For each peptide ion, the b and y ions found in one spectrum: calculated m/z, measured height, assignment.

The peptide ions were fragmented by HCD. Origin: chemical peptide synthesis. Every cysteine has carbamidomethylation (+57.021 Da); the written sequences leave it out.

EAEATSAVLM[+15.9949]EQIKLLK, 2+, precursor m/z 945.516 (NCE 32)
m/z 147.1128 | intensity 46 | assignment y1
m/z 201.0870 | intensity 100 | assignment b2
m/z 260.1969 | intensity 52 | assignment y2
m/z 330.1296 | intensity 80 | assignment b3
m/z 373.2809 | intensity 51 | assignment y3
m/z 401.1667 | intensity 24 | assignment b4
m/z 501.3759 | intensity 71 | assignment y4
m/z 502.2144 | intensity 28 | assignment b5
m/z 566.3439 | intensity 6 | assignment y9^2+
m/z 589.2464 | intensity 9 | assignment b6
m/z 614.4600 | intensity 27 | assignment y5
m/z 615.8781 | intensity 7 | assignment y10^2+
m/z 651.3967 | intensity 8 | assignment y11^2+
m/z 660.2835 | intensity 24 | assignment b7
m/z 694.9127 | intensity 12 | assignment y12^2+
m/z 742.5186 | intensity 20 | assignment y6
m/z 745.4365 | intensity 15 | assignment y13^2+
m/z 759.3519 | intensity 22 | assignment b8
m/z 780.9551 | intensity 22 | assignment y14^2+
m/z 815.9214 | intensity 4 | assignment b15^2+
m/z 845.4764 | intensity 16 | assignment y15^2+
m/z 871.5612 | intensity 38 | assignment y7
m/z 872.4635 | intensity 31 | assignment b16^2+
m/z 880.9949 | intensity 6 | assignment y16^2+
m/z 1018.5966 | intensity 54 | assignment y8
m/z 1131.6805 | intensity 98 | assignment y9
m/z 1230.7490 | intensity 62 | assignment y10
m/z 1276.5725 | intensity 3 | assignment b12
m/z 1301.7861 | intensity 46 | assignment y11
m/z 1388.8181 | intensity 60 | assignment y12
m/z 1489.8658 | intensity 31 | assignment y13
m/z 1560.9030 | intensity 15 | assignment y14
m/z 1630.8357 | intensity 7 | assignment b15
m/z 1689.9456 | intensity 6 | assignment y15

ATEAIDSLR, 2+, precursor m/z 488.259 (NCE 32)
m/z 173.0921 | intensity 48 | assignment b2
m/z 175.1190 | intensity 16 | assignment y1
m/z 245.6346 | intensity 1 | assignment y4^2+
m/z 288.2030 | intensity 6 | assignment y2
m/z 302.1347 | intensity 23 | assignment b3
m/z 302.1767 | intensity 7 | assignment y5^2+
m/z 337.6952 | intensity 1 | assignment y6^2+
m/z 373.1718 | intensity 14 | assignment b4
m/z 375.2350 | intensity 57 | assignment y3
m/z 402.2165 | intensity 1 | assignment y7^2+
m/z 452.7404 | intensity 1 | assignment y8^2+
m/z 486.2558 | intensity 1 | assignment b5
m/z 490.2620 | intensity 89 | assignment y4
m/z 603.3461 | intensity 69 | assignment y5
m/z 674.3832 | intensity 100 | assignment y6
m/z 803.4258 | intensity 78 | assignment y7
m/z 904.4734 | intensity 3 | assignment y8

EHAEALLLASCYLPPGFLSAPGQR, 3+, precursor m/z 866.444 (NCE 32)
m/z 175.1190 | intensity 2 | assignment y1
m/z 267.1088 | intensity 2 | assignment b2
m/z 338.1459 | intensity 2 | assignment b3
m/z 382.7005 | intensity 3 | assignment b7^2+
m/z 439.2425 | intensity 15 | assignment b8^2+
m/z 457.2518 | intensity 13 | assignment y4
m/z 467.1885 | intensity 1 | assignment b4
m/z 474.7611 | intensity 17 | assignment b9^2+
m/z 515.2775 | intensity 11 | assignment y10^2+
m/z 518.2771 | intensity 3 | assignment b10^2+
m/z 528.2889 | intensity 4 | assignment y5
m/z 538.2256 | intensity 5 | assignment b5
m/z 563.8038 | intensity 100 | assignment y11^2+
m/z 615.3209 | intensity 10 | assignment y6
m/z 651.3097 | intensity 14 | assignment b6
m/z 728.4050 | intensity 7 | assignment y7
m/z 764.3937 | intensity 29 | assignment b7
m/z 875.4734 | intensity 3 | assignment y8
m/z 877.4778 | intensity 21 | assignment b8
m/z 932.4948 | intensity 8 | assignment y9
m/z 948.5149 | intensity 15 | assignment b9
m/z 1029.5476 | intensity 22 | assignment y10
m/z 1030.5535 | intensity 13 | assignment y19^2+
m/z 1035.5470 | intensity 4 | assignment b10
m/z 1126.6003 | intensity 88 | assignment y11
m/z 1195.5776 | intensity 2 | assignment b11
m/z 1239.6844 | intensity 5 | assignment y12
m/z 1358.6409 | intensity 5 | assignment b12
m/z 1402.7478 | intensity 2 | assignment y13
m/z 1471.7250 | intensity 5 | assignment b13

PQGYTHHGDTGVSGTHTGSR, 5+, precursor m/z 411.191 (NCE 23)
m/z 175.1190 | intensity 1 | assignment y1
m/z 210.6137 | intensity 1 | assignment y4^2+
m/z 226.1186 | intensity 3 | assignment b2
m/z 262.1510 | intensity 1 | assignment y2
m/z 268.1316 | intensity 7 | assignment y8^3+
m/z 279.1432 | intensity 6 | assignment y5^2+
m/z 283.1401 | intensity 1 | assignment b3
m/z 301.1544 | intensity 2 | assignment y9^3+
m/z 319.1725 | intensity 4 | assignment y3
m/z 329.6670 | intensity 4 | assignment y6^2+
m/z 331.8106 | intensity 2 | assignment b9^3+
m/z 358.1777 | intensity 13 | assignment y7^2+
m/z 365.4932 | intensity 2 | assignment b10^3+
m/z 384.5003 | intensity 4 | assignment b11^3+
m/z 401.6938 | intensity 100 | assignment y8^2+
m/z 411.1936 | intensity 4 | assignment y13^3+
m/z 420.2201 | intensity 8 | assignment y4
m/z 439.6988 | intensity 1 | assignment b8^2+
m/z 446.2034 | intensity 1 | assignment b4
m/z 446.5338 | intensity 1 | assignment b13^3+
m/z 451.2279 | intensity 7 | assignment y9^2+
m/z 479.7387 | intensity 4 | assignment y10^2+
m/z 497.2123 | intensity 8 | assignment b9^2+
m/z 536.2487 | intensity 1 | assignment y16^3+
m/z 547.7361 | intensity 3 | assignment b10^2+
m/z 557.2791 | intensity 3 | assignment y5
m/z 576.2469 | intensity 54 | assignment b11^2+
m/z 625.7811 | intensity 4 | assignment b12^2+
m/z 658.3267 | intensity 1 | assignment y6
m/z 684.3100 | intensity 1 | assignment b6
m/z 715.3482 | intensity 1 | assignment y7
m/z 802.3802 | intensity 1 | assignment y8
m/z 821.3689 | intensity 1 | assignment b7

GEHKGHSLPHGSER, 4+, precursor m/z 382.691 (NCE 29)
m/z 175.1190 | intensity 22 | assignment y1
m/z 187.0713 | intensity 8 | assignment b2
m/z 196.1004 | intensity 2 | assignment y3^2+
m/z 293.1406 | intensity 18 | assignment y5^2+
m/z 304.1616 | intensity 4 | assignment y2
m/z 323.6564 | intensity 5 | assignment b6^2+
m/z 324.1302 | intensity 4 | assignment b3
m/z 340.5054 | intensity 7 | assignment y9^3+
m/z 341.6670 | intensity 30 | assignment y6^2+
m/z 360.8493 | intensity 4 | assignment b10^3+
m/z 367.1725 | intensity 5 | assignment b7^2+
m/z 391.1936 | intensity 13 | assignment y3
m/z 398.2090 | intensity 1 | assignment y7^2+
m/z 402.2109 | intensity 8 | assignment y11^3+
m/z 423.7145 | intensity 12 | assignment b8^2+
m/z 441.7250 | intensity 4 | assignment y8^2+
m/z 447.8972 | intensity 15 | assignment y12^3+
m/z 448.2150 | intensity 100 | assignment y4
m/z 472.2408 | intensity 5 | assignment b9^2+
m/z 510.2545 | intensity 3 | assignment y9^2+
m/z 538.7653 | intensity 6 | assignment y10^2+
m/z 585.2739 | intensity 20 | assignment y5
m/z 602.8127 | intensity 4 | assignment y11^2+
m/z 682.3267 | intensity 31 | assignment y6
m/z 795.4108 | intensity 2 | assignment y7
m/z 846.4217 | intensity 3 | assignment b8
m/z 882.4428 | intensity 5 | assignment y8

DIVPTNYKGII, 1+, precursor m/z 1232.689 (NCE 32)
m/z 229.1183 | intensity 33 | assignment b2
m/z 328.1867 | intensity 19 | assignment b3
m/z 425.2395 | intensity 3 | assignment b4
m/z 430.3024 | intensity 71 | assignment y4
m/z 593.3657 | intensity 25 | assignment y5
m/z 640.3301 | intensity 6 | assignment b6
m/z 707.4086 | intensity 13 | assignment y6
m/z 803.3934 | intensity 22 | assignment b7
m/z 808.4564 | intensity 5 | assignment y7
m/z 905.5091 | intensity 100 | assignment y8
m/z 988.5098 | intensity 44 | assignment b9
m/z 1004.5775 | intensity 13 | assignment y9
m/z 1101.5939 | intensity 31 | assignment b10

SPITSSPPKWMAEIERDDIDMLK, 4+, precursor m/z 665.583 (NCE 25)
m/z 147.1128 | intensity 13 | assignment y1
m/z 185.0921 | intensity 20 | assignment b2
m/z 298.1761 | intensity 15 | assignment b3
m/z 399.2238 | intensity 12 | assignment b4
m/z 448.2478 | intensity 4 | assignment b9^2+
m/z 486.2558 | intensity 4 | assignment b5
m/z 642.3263 | intensity 4 | assignment b12^2+
m/z 696.3482 | intensity 33 | assignment y17^3+
m/z 724.3585 | intensity 21 | assignment y12^2+
m/z 725.3589 | intensity 16 | assignment y18^3+
m/z 754.3696 | intensity 35 | assignment y19^3+
m/z 788.0521 | intensity 100 | assignment y20^3+
m/z 789.8787 | intensity 7 | assignment y13^2+
m/z 825.7468 | intensity 57 | assignment y21^3+
m/z 882.9184 | intensity 17 | assignment y14^2+
m/z 895.4883 | intensity 23 | assignment b9

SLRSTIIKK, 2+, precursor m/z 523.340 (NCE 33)
m/z 147.1128 | intensity 49 | assignment y1
m/z 201.1234 | intensity 2 | assignment b2
m/z 275.2078 | intensity 33 | assignment y2
m/z 357.2245 | intensity 4 | assignment b3
m/z 388.2918 | intensity 5 | assignment y3
m/z 444.2565 | intensity 2 | assignment b4
m/z 545.3042 | intensity 10 | assignment b5
m/z 658.3882 | intensity 56 | assignment b6
m/z 689.4556 | intensity 2 | assignment y6
m/z 771.4723 | intensity 100 | assignment b7
m/z 899.5673 | intensity 71 | assignment b8

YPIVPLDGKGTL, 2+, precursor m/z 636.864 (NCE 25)
m/z 132.1019 | intensity 1 | assignment y1
m/z 233.1496 | intensity 1 | assignment y2
m/z 261.1234 | intensity 12 | assignment b2
m/z 290.1711 | intensity 1 | assignment y3
m/z 374.2074 | intensity 23 | assignment b3
m/z 400.7292 | intensity 6 | assignment y8^2+
m/z 418.2660 | intensity 1 | assignment y4
m/z 450.2635 | intensity 1 | assignment y9^2+
m/z 473.2758 | intensity 44 | assignment b4
m/z 475.2875 | intensity 4 | assignment y5
m/z 492.2816 | intensity 1 | assignment b9^2+
m/z 520.7924 | intensity 1 | assignment b10^2+
m/z 555.3319 | intensity 21 | assignment y11^2+
m/z 570.3286 | intensity 1 | assignment b5
m/z 571.3162 | intensity 4 | assignment b11^2+
m/z 590.3144 | intensity 3 | assignment y6
m/z 683.4127 | intensity 1 | assignment b6
m/z 703.3985 | intensity 2 | assignment y7
m/z 798.4396 | intensity 3 | assignment b7
m/z 800.4512 | intensity 100 | assignment y8
m/z 899.5197 | intensity 19 | assignment y9
m/z 983.5560 | intensity 2 | assignment b9
m/z 1012.6037 | intensity 12 | assignment y10
m/z 1040.5775 | intensity 1 | assignment b10
m/z 1109.6565 | intensity 2 | assignment y11

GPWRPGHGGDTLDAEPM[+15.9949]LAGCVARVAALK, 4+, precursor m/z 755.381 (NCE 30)
m/z 147.1128 | intensity 38 | assignment y1
m/z 155.0815 | intensity 12 | assignment b2
m/z 260.1969 | intensity 19 | assignment y2
m/z 326.1717 | intensity 5 | assignment b6^2+
m/z 331.2340 | intensity 7 | assignment y3
m/z 394.7012 | intensity 22 | assignment b7^2+
m/z 423.2119 | intensity 14 | assignment b8^2+
m/z 451.7226 | intensity 11 | assignment b9^2+
m/z 491.6074 | intensity 26 | assignment y14^3+
m/z 497.2619 | intensity 27 | assignment b4
m/z 509.2361 | intensity 46 | assignment b10^2+
m/z 522.8028 | intensity 5 | assignment y10^2+
m/z 558.3214 | intensity 12 | assignment y11^2+
m/z 559.7599 | intensity 37 | assignment b11^2+
m/z 597.6020 | intensity 6 | assignment b17^3+
m/z 614.8633 | intensity 9 | assignment y12^2+
m/z 616.3020 | intensity 31 | assignment b12^2+
m/z 673.8154 | intensity 44 | assignment b13^2+
m/z 709.3340 | intensity 41 | assignment b14^2+
m/z 736.9074 | intensity 100 | assignment y14^2+
m/z 773.8553 | intensity 91 | assignment b15^2+
m/z 788.3951 | intensity 15 | assignment b7
m/z 801.4287 | intensity 12 | assignment y15^2+
m/z 836.9473 | intensity 19 | assignment y16^2+
m/z 841.4212 | intensity 12 | assignment y25^3+
m/z 845.4165 | intensity 6 | assignment b8
m/z 893.4549 | intensity 7 | assignment y26^3+
m/z 894.4608 | intensity 28 | assignment y17^2+
m/z 920.4429 | intensity 15 | assignment b27^3+
m/z 951.0028 | intensity 10 | assignment y18^2+
m/z 955.4813 | intensity 17 | assignment y27^3+
m/z 1001.5266 | intensity 10 | assignment y19^2+
m/z 1044.5983 | intensity 17 | assignment y10
m/z 1115.6354 | intensity 13 | assignment y11
m/z 1228.7195 | intensity 8 | assignment y12
m/z 1546.7034 | intensity 8 | assignment b15